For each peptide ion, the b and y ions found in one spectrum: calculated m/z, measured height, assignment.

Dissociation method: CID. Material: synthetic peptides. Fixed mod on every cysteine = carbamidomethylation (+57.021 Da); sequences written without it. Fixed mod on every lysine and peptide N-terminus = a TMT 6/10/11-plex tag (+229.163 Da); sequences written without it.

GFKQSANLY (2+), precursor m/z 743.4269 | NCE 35
287.192,10 <b1>
434.260,20 <b2>
460.292,70 <b4^2>
503.808,120 <b5^2>
539.326,170 <b6^2>
596.348,1000 <b7^2>
652.890,520 <b8^2>
791.518,30 <b3>
919.577,40 <b4>
1006.609,20 <b5>
1052.594,30 <y7>
1077.646,30 <b6>
1191.689,20 <b7>
1199.662,10 <y8>

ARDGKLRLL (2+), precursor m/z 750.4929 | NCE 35
301.207,30 <b1>
401.287,20 <y3>
457.308,100 <b2>
464.829,70 <y6^2>
493.811,10 <b5^2>
514.371,20 <y4>
522.342,40 <y7^2>
550.353,30 <b6^2>
572.335,650 <b3>
600.393,30 <y8^2>
628.404,470 <b7^2>
629.357,80 <b4>
684.946,680 <b8^2>
871.629,10 <y5>
928.651,1000 <y6>
986.615,10 <b5>
1043.677,180 <y7>
1099.699,20 <b6>

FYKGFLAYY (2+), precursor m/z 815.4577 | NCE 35
345.145,20 <y2>
377.239,20 <b1>
477.794,50 <b4^2>
540.302,20 <b2>
551.328,280 <b5^2>
607.871,560 <b6^2>
627.342,20 <y8^2>
643.389,1000 <b7^2>
676.334,20 <y5>
724.921,540 <b8^2>
733.356,120 <y6>
897.560,20 <b3>
954.581,10 <b4>
1090.613,20 <y7>
1101.650,30 <b5>
1214.734,20 <b6>
1253.677,30 <y8>
1285.771,40 <b7>

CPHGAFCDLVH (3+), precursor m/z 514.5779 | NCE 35
156.077,140 <y1>
255.145,30 <y2>
312.660,150 <b3^2>
341.171,170 <b4^2>
368.229,40 <y3>
376.689,110 <b5^2>
390.201,70 <b1>
395.681,30 <y6^2>
431.200,10 <y7^2>
450.223,120 <b6^2>
459.711,20 <y8^2>
483.256,100 <y4>
487.254,50 <b2>
528.240,10 <y9^2>
530.239,30 <b7^2>
576.766,10 <y10^2>
587.752,760 <b8^2>
624.313,80 <b3>
643.287,80 <y5>
644.294,1000 <b9^2>
681.334,40 <b4>
693.828,690 <b10^2>
752.371,20 <b5>
790.355,70 <y6>
861.392,30 <y7>
899.440,10 <b6>
918.414,110 <y8>

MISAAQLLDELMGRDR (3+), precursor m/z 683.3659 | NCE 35
290.146,10 <y2>
317.658,10 <y5^2>
361.211,50 <b1>
374.200,100 <y6^2>
438.721,400 <y7^2>
474.295,50 <b2>
496.235,10 <y8^2>
552.777,30 <y9^2>
561.327,40 <b3>
609.319,20 <y10^2>
632.364,110 <b4>
634.309,40 <y5>
703.401,80 <b5>
708.867,10 <y12^2>
744.385,20 <y13^2>
787.901,80 <y14^2>
831.460,200 <b6>
844.443,130 <y15^2>
876.436,40 <y7>
879.976,80 <b14^2>
937.489,1000 <b15^2>
944.544,70 <b7>
991.463,20 <y8>
1057.628,40 <b8>
1172.655,190 <b9>
1301.697,40 <b10>

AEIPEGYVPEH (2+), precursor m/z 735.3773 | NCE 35
285.119,10 <y2>
301.207,20 <b1>
382.172,560 <y3>
430.250,50 <b2>
481.241,50 <y4>
543.334,160 <b3>
585.277,10 <y10^2>
640.387,20 <b4>
644.304,10 <y5>
701.325,70 <y6>
769.429,70 <b5>
826.451,50 <b6>
927.421,50 <y8>
989.514,160 <b7>
1040.505,10 <y9>
1088.583,1000 <b8>
1314.678,110 <b10>

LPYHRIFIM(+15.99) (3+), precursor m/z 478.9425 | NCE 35
166.053,90 <y1>
279.137,50 <y2>
343.254,40 <b1>
370.718,30 <b4^2>
416.729,30 <y6^2>
426.206,20 <y3>
448.769,100 <b5^2>
505.311,80 <b6^2>
578.845,480 <b7^2>
603.370,50 <b3>
635.387,1000 <b8^2>
695.391,40 <y5>
832.450,10 <y6>

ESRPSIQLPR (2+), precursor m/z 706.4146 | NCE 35
272.172,30 <y2>
359.213,80 <b1>
385.256,20 <y3>
405.745,20 <y7^2>
446.245,20 <b2>
513.314,20 <y4>
514.290,80 <b7^2>
527.312,1000 <y9^2>
570.832,100 <b8^2>
602.346,140 <b3>
619.359,90 <b9^2>
626.398,20 <y5>
699.399,10 <b4>
810.483,350 <y7>
899.515,10 <b6>
966.584,10 <y8>
1027.573,40 <b7>
1053.616,80 <y9>
1140.657,90 <b8>
1237.710,70 <b9>

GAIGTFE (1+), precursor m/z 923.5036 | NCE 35
287.192,130 <b1>
295.129,10 <y2>
358.229,530 <b2>
471.313,690 <b3>
528.334,540 <b4>
566.282,30 <y5>
629.382,1000 <b5>
637.319,30 <y6>
776.450,850 <b6>

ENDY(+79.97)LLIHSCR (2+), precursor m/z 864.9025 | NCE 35
335.150,50 <y2>
359.213,140 <b1>
393.208,20 <y6^2>
422.182,210 <y3>
473.256,120 <b2>
559.241,750 <y4>
571.265,70 <y8^2>
588.283,1000 <b3>
628.778,20 <y9^2>
654.315,110 <b8^2>
672.325,250 <y5>
685.800,40 <y10^2>
697.831,60 <b9^2>
777.847,130 <b10^2>
785.409,630 <y6>
831.312,200 <b4>
898.493,90 <y7>
944.396,120 <b5>
1057.480,340 <b6>
1141.522,480 <y8>
1170.565,600 <b7>
1256.549,60 <y9>
1307.623,130 <b8>
1370.592,120 <y10>
1554.686,140 <b10>

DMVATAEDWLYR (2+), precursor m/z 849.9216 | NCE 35
338.182,10 <y2>
345.197,180 <b1>
451.266,10 <y3>
476.238,200 <b2>
476.730,40 <y7^2>
575.306,240 <b3>
637.346,1000 <y4>
646.343,170 <b4>
747.391,110 <b5>
752.373,150 <y5>
818.428,90 <b6>
881.415,30 <y6>
947.471,140 <b7>
952.452,80 <y7>
1053.500,140 <y8>
1062.497,840 <b8>
1124.537,270 <y9>
1223.605,120 <y10>
1248.577,60 <b9>
1354.646,110 <y11>
1361.661,60 <b10>
1524.724,40 <b11>

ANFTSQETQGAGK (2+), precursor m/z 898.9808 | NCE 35
301.207,180 <b1>
376.276,170 <y1>
415.250,330 <b2>
433.297,510 <y2>
460.256,10 <y7^2>
504.334,200 <y3>
561.356,800 <y4>
562.319,490 <b3>
663.366,410 <b4>
689.414,210 <y5>
748.881,40 <y12^2>
750.398,270 <b5>
790.462,1000 <y6>
878.457,360 <b6>
919.505,360 <y7>
1007.500,710 <b7>
1047.563,280 <y8>
1108.547,270 <b8>
1134.595,600 <y9>
1235.643,560 <y10>
1236.606,570 <b9>
1293.627,190 <b10>
1364.664,390 <b11>
1382.711,180 <y11>
1421.686,140 <b12>
1496.754,240 <y12>

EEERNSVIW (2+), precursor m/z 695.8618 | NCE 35
205.097,10 <y1>
318.181,30 <y2>
359.213,40 <b1>
387.203,30 <b4^2>
444.225,50 <b5^2>
487.741,70 <b6^2>
488.255,140 <b2>
537.275,310 <b7^2>
593.817,1000 <b8^2>
617.298,80 <b3>
618.325,20 <y5>
773.399,20 <b4>
774.426,70 <y6>
887.442,10 <b5>
903.468,110 <y7>
974.474,10 <b6>
1032.511,50 <y8>
1073.542,90 <b7>
1186.627,60 <b8>

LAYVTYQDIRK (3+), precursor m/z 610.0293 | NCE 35
266.692,20 <y2^2>
323.234,1000 <y3^2>
343.254,60 <b1>
376.276,130 <y1>
380.748,30 <y4^2>
414.291,50 <b2>
526.309,20 <y6^2>
576.832,20 <y7^2>
577.355,90 <b3>
626.367,40 <y8^2>
645.461,40 <y3>
676.423,90 <b4>
707.898,100 <y9^2>
726.906,30 <b10^2>
743.417,310 <y10^2>
760.488,30 <y4>
777.471,90 <b5>
940.534,20 <b6>
1068.593,20 <b7>
1152.657,10 <y7>
1183.620,290 <b8>